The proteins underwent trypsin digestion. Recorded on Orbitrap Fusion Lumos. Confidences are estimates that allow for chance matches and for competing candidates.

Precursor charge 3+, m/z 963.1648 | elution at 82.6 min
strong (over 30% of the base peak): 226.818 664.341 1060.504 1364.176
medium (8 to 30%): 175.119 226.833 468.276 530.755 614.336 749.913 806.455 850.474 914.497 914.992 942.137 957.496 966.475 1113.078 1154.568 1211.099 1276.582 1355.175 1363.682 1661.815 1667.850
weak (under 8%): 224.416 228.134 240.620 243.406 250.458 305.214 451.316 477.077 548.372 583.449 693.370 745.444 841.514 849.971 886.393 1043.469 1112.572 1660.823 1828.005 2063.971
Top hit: (+304.21)-YLFIDRDGTLISEPPSDFQVDR 0.99
Chemical formula: C124[13C]7H200N30[15N]2O41; Calculated mass: 2886.4724 Da; Precursor error: +0.0 ppm; Share of listed intensity explained: 53%
Identified fragments: 175.119 -> y1, 664.341 -> y5, 1060.504 -> y9, 530.755 -> y9^2, 1276.582 -> y11, 1660.823 -> y15, 966.475 -> y17^2, 468.276 -> b1, 841.514 -> b4, 614.336 -> b7^2, 693.370 -> b9^2, 749.913 -> b10^2, 806.455 -> b11^2, 849.971 -> b12^2, 914.497 -> b13^2, 1112.572 -> b17^2, 1043.469 -> y9-NH3, 957.496 -> precursor-NH3^3, 228.134 -> internal QV, 305.214 -> intact tag, 850.474 -> b12^2+i, 914.992 -> b13^2+i, 1113.078 -> b17^2+i, 1661.815 -> y15+i